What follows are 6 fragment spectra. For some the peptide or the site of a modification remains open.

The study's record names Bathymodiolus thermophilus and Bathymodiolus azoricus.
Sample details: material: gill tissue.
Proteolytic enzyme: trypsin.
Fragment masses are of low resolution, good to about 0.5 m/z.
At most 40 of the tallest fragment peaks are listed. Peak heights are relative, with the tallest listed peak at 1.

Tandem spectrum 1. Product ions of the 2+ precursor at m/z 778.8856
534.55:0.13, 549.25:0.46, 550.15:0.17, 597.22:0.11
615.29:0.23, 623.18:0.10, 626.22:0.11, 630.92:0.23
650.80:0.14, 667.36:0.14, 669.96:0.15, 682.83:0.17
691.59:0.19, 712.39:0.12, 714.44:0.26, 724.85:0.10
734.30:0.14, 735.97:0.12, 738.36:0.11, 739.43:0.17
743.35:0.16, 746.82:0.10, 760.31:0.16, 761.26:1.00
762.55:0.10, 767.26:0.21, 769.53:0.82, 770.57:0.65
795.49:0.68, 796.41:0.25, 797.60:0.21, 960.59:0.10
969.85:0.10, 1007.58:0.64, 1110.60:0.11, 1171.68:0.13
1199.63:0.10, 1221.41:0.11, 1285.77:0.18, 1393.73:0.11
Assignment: NRNPNAKPDSWEK with an M+1 precursor
Est. probability: 99%
Calculated mass: 1554.7539 Da
Share of listed intensity explained: 51%
What each peak is: 549.25 [y4], 761.26 [y6], 960.59 [y8], 1171.68 [y10], 1285.77 [y11], 667.36 [b6], 795.49 [b7], 1007.58 [b9], 743.35 [y6-H2O], 769.53 [precursor-H2O++], 550.15 [y4 iso1], 796.41 [b7 iso1]

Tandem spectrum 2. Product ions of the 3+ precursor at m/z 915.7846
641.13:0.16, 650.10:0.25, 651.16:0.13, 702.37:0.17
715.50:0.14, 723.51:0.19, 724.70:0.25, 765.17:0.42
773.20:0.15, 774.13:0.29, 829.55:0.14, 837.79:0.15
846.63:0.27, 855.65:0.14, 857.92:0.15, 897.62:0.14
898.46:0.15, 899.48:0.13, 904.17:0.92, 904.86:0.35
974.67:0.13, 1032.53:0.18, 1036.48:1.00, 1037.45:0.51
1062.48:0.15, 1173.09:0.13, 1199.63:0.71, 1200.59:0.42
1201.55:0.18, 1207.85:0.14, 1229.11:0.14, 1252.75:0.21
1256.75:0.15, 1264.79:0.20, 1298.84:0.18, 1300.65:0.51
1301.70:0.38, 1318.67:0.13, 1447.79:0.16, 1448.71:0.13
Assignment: QIGVKPGSPEAYAFTYN[Deamidated]NFEELAAK
Est. probability: 45%
Next best: QIGVKPGSPEAYAFTYNN[Deamidated]FEELAAK, 40%
What each peak is (first sequence): 1036.48 [y9], 1199.63 [y10], 1300.65 [y11], 1447.79 [y12], 724.70 [y12++], 1252.75 [y23++], 1298.84 [b13], 650.10 [b13++], 723.51 [b14++], 774.13 [b15++], 855.65 [b16++], 1229.11 [b22++], 1264.79 [b23++], 641.13 [b13-H2O++], 765.17 [b15-H2O++], 904.17 [b17-H2O++], 846.63 [b9-H2O or b16-H2O++], 1037.45 [y9 iso1], 1200.59 [y10 iso1], 1301.70 [y11 iso1], 1448.71 [y12 iso1]

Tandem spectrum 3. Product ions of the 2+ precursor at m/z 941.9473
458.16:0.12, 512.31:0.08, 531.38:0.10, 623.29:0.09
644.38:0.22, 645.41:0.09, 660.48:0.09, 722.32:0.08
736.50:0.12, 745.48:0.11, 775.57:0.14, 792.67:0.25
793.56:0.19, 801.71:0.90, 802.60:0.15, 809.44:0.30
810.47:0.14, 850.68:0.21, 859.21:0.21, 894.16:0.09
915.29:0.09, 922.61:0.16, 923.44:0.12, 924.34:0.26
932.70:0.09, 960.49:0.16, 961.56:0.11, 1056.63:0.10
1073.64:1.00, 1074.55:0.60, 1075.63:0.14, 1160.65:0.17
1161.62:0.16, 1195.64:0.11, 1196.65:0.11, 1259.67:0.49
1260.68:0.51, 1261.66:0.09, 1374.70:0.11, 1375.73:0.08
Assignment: RNFIEDN[Deamidated]ALSVDNLDF
Est. probability: 50%
Next best: RNFIEDNALSVDN[Deamidated]LDF, 20%
What each peak is (first sequence): 623.29 [y5], 722.32 [y6], 809.44 [y7], 922.61 [y8], 531.38 [b4], 660.48 [b5], 775.57 [b6], 1161.62 [b10], 1260.68 [b11], 1375.73 [b12], 745.48 [b13++], 1056.63 [b9-H2O], 810.47 [y7 iso1], 923.44 [y8 iso1], 1261.66 [b11 iso1]

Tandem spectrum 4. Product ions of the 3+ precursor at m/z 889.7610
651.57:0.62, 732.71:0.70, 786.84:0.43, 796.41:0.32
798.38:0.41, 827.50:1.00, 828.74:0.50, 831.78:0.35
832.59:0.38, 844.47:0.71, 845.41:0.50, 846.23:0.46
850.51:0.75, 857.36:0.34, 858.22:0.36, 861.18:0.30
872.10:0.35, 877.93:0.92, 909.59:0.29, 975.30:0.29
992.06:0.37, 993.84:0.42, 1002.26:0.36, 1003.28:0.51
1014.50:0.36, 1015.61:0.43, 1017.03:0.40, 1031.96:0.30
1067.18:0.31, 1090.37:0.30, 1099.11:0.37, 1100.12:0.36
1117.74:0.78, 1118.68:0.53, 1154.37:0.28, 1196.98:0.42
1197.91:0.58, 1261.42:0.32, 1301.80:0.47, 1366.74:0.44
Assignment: AGDLSGYSVSSAGDVN[Deamidated]GDGLDDLIIGAK
Est. probability: 50%
What each peak is: 844.47 [y8], 1014.50 [y10], 1301.80 [y13], 909.59 [y19++], 850.51 [b9], 1366.74 [b15], 827.50 [b18++], 1261.42 [b27++], 845.41 [y8 iso1]

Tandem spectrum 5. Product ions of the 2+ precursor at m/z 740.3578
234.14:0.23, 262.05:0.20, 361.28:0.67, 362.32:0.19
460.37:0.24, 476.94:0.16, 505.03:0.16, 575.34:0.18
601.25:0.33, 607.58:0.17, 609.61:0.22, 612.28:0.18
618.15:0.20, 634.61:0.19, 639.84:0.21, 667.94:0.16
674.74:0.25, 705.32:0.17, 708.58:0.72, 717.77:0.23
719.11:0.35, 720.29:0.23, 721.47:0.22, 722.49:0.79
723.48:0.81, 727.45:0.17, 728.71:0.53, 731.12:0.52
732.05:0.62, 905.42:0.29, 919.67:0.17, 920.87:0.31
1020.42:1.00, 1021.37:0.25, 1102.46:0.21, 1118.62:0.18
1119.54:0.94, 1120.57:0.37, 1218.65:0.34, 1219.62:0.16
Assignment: NFVVDNNN[Deamidated]SIQSK
Est. probability: 40%
Next best: NFVVDNN[Deamidated]NSIQSK, 30%; NFVVDN[Deamidated]NNSIQSK, 30%
What each peak is (first sequence): 905.42 [y8], 1020.42 [y9], 1119.54 [y10], 1218.65 [y11], 262.05 [b2], 361.28 [b3], 460.37 [b4], 575.34 [b5], 1118.62 [b10], 1102.46 [y10-NH3], 234.14 [y2 or a2], 731.12 [precursor-H2O++], 1021.37 [y9 iso1], 1120.57 [y10 iso1], 1219.62 [y11 iso1]

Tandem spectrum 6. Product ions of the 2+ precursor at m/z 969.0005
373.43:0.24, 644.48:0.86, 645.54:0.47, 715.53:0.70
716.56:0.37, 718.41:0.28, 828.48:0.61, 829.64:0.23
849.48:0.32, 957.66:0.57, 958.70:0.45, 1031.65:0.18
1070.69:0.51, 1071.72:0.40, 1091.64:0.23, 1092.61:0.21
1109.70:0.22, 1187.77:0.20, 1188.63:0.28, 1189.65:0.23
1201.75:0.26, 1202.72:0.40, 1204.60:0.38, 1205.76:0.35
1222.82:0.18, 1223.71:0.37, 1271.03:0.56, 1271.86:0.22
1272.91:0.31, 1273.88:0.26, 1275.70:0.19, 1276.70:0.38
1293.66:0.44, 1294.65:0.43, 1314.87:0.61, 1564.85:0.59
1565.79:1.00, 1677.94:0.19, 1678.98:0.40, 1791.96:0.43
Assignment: SVDESFAMLEIAN[Deamidated]GVIIK
Est. probability: 90%
Calculated mass: 1935.9863 Da
Share of listed intensity explained: 65%
What each peak is: 373.43 [y3], 644.48 [y6], 715.53 [y7], 828.48 [y8], 957.66 [y9], 1070.69 [y10], 1201.75 [y11], 1272.91 [y12], 1109.70 [b10], 1222.82 [b11], 1293.66 [b12], 1564.85 [b15], 1677.94 [b16], 718.41 [b7-H2O], 849.48 [b8-H2O], 1091.64 [b10-H2O], 1204.60 [b11-H2O], 1275.70 [b12-H2O], 645.54 [y6 iso1], 716.56 [y7 iso1], 829.64 [y8 iso1], 958.70 [y9 iso1], 1071.72 [y10 iso1], 1205.76 [b11-H2O iso1], 1273.88 [y12 iso1], 1294.65 [b12 iso1]